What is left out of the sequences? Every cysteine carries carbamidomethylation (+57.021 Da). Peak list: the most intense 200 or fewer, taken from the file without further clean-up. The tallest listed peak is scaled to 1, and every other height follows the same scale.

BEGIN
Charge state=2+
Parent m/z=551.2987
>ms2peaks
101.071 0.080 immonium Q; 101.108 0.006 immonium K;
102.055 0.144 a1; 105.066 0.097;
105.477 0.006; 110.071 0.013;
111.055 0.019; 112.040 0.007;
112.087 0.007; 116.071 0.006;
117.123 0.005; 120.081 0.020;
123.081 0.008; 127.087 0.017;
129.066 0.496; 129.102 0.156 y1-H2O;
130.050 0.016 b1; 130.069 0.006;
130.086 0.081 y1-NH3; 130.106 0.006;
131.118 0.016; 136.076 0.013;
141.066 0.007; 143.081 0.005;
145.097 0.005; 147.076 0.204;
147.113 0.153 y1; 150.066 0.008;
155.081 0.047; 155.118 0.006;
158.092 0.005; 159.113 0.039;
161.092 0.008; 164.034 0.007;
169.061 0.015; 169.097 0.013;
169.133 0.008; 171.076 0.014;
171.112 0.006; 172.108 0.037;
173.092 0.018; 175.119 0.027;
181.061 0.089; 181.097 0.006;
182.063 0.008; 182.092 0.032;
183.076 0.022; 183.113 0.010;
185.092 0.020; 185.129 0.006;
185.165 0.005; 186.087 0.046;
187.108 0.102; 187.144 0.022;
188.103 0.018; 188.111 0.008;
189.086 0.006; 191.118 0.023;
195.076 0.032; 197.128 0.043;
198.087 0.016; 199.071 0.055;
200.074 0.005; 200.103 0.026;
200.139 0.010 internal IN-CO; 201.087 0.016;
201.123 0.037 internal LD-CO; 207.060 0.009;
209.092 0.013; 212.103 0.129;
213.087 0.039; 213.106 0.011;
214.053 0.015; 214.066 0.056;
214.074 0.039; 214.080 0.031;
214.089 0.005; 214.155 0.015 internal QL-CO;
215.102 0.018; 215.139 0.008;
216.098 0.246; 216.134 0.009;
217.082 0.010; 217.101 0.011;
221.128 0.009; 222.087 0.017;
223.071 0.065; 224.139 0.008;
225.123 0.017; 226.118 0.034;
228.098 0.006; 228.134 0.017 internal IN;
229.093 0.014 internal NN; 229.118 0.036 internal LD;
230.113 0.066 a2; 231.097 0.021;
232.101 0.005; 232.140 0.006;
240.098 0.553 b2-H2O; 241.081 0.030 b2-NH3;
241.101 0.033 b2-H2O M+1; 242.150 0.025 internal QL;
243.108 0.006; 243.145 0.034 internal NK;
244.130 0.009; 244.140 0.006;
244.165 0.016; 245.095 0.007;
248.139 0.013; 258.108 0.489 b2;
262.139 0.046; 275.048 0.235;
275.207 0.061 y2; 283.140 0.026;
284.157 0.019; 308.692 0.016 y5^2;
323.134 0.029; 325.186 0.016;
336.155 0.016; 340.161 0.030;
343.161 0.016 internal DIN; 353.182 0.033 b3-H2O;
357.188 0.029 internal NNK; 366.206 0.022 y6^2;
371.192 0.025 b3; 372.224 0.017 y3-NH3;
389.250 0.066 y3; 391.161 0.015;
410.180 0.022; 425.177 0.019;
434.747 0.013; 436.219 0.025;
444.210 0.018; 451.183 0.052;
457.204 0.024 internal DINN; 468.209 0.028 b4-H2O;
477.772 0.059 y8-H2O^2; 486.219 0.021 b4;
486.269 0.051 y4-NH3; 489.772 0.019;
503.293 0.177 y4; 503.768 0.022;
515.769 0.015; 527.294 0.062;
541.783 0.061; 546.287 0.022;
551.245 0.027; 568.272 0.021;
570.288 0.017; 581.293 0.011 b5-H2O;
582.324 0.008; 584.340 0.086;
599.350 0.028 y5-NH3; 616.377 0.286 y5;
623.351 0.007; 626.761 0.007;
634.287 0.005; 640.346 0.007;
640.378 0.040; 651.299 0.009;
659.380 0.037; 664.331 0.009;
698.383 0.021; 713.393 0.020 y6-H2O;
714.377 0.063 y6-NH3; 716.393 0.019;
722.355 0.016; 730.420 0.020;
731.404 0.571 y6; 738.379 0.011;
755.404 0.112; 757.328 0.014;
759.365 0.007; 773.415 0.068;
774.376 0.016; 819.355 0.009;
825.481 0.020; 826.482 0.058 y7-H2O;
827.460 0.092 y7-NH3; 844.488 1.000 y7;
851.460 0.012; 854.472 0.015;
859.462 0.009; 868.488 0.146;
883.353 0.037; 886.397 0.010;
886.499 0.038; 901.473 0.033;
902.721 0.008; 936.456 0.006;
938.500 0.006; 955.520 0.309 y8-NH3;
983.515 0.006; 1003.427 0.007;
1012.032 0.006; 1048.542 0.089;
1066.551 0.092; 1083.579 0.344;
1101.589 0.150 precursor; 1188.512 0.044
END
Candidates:
1. (ac)-SQLDINNKK 0.90
Mods: acetylation on the N-terminus
Matched intensity: 51%

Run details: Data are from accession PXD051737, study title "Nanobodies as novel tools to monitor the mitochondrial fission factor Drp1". Source species: Homo sapiens. Sample conditions: strain: U2OS; material: cell lysate pull-down (bound fraction); extract: nanotrap immunoprecipitation. Protein cleavage by trypsin. The instrument was Q Exactive HF. The peak lists were processed by MaxQuant, which moves fragments of known charge to their 1+ m/z.